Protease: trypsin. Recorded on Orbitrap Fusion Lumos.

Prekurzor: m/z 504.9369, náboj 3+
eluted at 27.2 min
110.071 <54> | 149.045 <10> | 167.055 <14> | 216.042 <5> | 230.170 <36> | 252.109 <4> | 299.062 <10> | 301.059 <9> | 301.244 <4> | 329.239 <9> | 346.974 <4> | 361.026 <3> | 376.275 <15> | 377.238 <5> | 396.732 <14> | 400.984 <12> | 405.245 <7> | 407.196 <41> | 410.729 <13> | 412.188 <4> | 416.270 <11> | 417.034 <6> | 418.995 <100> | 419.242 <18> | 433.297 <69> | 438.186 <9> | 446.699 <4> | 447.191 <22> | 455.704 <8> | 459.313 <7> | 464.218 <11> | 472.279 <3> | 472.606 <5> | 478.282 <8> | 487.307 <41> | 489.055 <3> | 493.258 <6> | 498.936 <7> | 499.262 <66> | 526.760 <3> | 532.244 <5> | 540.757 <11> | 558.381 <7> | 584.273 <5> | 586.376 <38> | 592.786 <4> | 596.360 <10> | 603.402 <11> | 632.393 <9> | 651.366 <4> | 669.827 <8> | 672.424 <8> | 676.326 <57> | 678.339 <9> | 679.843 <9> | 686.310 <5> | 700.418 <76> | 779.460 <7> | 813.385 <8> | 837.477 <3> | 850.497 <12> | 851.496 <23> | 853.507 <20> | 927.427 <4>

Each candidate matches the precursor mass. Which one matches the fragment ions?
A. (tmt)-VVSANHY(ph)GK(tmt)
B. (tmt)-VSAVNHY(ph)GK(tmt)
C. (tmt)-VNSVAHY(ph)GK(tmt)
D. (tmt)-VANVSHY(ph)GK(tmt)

Option: B; peptide: (tmt)-VSAVNHY(ph)GK(tmt).

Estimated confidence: very high, 99%
Labelled peaks:
- 110.071: immonium H
- 216.042: immonium Y(ph)
- 230.170: whole tag
- 252.109: internal-NH
- 301.059: internal-Y(ph)G
- 301.244: a1+
- 329.239: b1+
- 376.275: y1+
- 407.196: y4++
- 410.729: b6-NH3++
- 416.270: b2+
- 419.242: b6++
- 433.297: y2+
- 455.704: y5-NH3++
- 459.313: a3+
- 464.218: y5++
- 472.279: prec-H3PO4+++
- 487.307: b3+
- 498.936: prec-H2O+++
- 499.262: prec-NH3+++
- 532.244: b7-NH3++
- 540.757: b7++
- 558.381: a4+
- 584.273: y8-NH3++
- 586.376: b4+
- 592.786: y8++
- 672.424: a5+
- 676.326: y3+
- 700.418: b5+
- 813.385: y4+
- 837.477: b6+
- 927.427: y5+